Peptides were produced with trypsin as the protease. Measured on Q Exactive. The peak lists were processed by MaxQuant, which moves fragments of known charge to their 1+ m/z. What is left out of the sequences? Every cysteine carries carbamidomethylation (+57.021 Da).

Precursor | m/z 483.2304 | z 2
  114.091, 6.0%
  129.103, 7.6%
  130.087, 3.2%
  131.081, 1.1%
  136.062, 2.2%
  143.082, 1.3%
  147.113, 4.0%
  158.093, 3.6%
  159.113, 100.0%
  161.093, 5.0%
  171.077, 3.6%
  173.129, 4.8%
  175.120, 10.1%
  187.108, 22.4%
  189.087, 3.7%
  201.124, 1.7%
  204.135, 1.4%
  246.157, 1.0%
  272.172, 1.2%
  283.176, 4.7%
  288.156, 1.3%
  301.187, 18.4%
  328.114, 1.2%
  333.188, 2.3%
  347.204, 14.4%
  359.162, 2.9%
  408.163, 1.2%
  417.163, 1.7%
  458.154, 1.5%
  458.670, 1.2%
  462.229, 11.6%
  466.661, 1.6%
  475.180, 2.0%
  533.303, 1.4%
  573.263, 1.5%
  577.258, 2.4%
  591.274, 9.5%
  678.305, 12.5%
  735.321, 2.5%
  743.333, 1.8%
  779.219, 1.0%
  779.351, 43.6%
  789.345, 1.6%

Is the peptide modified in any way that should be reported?
Nope.

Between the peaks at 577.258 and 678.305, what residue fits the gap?
The separation is 101.047, consistent with threonine (T) at residue mass 101.048.

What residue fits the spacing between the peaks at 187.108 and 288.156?
Spacing 101.048 -> threonine (T), residue mass 101.048.

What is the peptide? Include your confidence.
- SVTTDEWK (prob. 99%)

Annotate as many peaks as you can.
y1 147.113 | y2 333.188 | y3 462.229 | y4 577.258 | y5 678.305 | y6 779.351 | b2 187.108 | b3 288.156 | y1-H2O 129.103 | y1-NH3 130.087 | a2 159.113 | internal VT-CO 173.129 | internal VT 201.124